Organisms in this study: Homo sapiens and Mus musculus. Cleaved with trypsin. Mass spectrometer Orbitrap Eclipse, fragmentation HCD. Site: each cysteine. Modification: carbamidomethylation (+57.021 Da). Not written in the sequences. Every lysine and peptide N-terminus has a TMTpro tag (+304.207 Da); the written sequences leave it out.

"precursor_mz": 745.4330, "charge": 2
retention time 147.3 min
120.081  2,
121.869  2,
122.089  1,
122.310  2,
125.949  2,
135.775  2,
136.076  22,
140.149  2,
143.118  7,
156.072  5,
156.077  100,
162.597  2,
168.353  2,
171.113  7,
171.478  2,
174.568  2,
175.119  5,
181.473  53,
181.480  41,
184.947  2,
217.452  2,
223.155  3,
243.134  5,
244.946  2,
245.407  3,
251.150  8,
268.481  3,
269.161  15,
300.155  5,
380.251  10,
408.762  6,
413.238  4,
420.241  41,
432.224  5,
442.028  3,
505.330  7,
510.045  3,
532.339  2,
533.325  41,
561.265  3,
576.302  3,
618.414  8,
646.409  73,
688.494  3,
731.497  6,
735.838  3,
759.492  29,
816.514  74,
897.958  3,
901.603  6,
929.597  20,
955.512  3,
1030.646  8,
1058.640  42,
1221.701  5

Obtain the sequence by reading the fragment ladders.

Precursor: m/z 745.4330; charge: 2+; neutral mass: 1488.851 Da.

For the y series, read from the C-terminus and start from water plus a proton (19.018):
y1 156.077: +137.059 = H
y2 269.161: +113.084 = L/I
y3 432.224: +163.063 = Y
y4 561.265: +129.041 = E
Step from the last y ion to MH+: 928.59 = residues not identified by this step

The b ladder begins at 1.007 (a proton) and is read from the N-terminus:
b1 420.241: +419.234 = D with the terminal +304.21
b2 533.325: +113.084 = L/I
b3 646.409: +113.084 = L/I
b4 759.492: +113.083 = L/I
b5 816.514: +57.022 = G
b6 929.597: +113.083 = L/I
b7 1058.640: +129.043 = E
b8 1221.701: +163.061 = Y
Difference between MH+ less water and the last b ion: 250.15 = tentatively H + L/I, order unknown

Calculated mass 1488.851 Da; matched peptide DIILGLEYLH. The steps do not tell L from I, so the letters chosen there are not shown by the ladders.

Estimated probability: 99%
Fragment annotation:
| m/z | ion |
|---|---|
| 136.076 | immonium Y |
| 143.118 | internal-LG-CO |
| 156.077 | y1 |
| 171.113 | internal-LG |
| 243.134 | internal-LE |
| 251.150 | y2-H2O |
| 269.161 | y2 |
| 300.155 | internal-GLE |
| 413.238 | internal-LGLE |
| 420.241 | b1 |
| 432.224 | y3 |
| 505.330 | a2 |
| 533.325 | b2 |
| 561.265 | y4 |
| 618.414 | a3 |
| 646.409 | b3 |
| 731.497 | a4 |
| 759.492 | b4 |
| 816.514 | b5 |
| 901.603 | a6 |
| 929.597 | b6 |
| 1030.646 | a7 |
| 1058.640 | b7 |
| 1221.701 | b8 |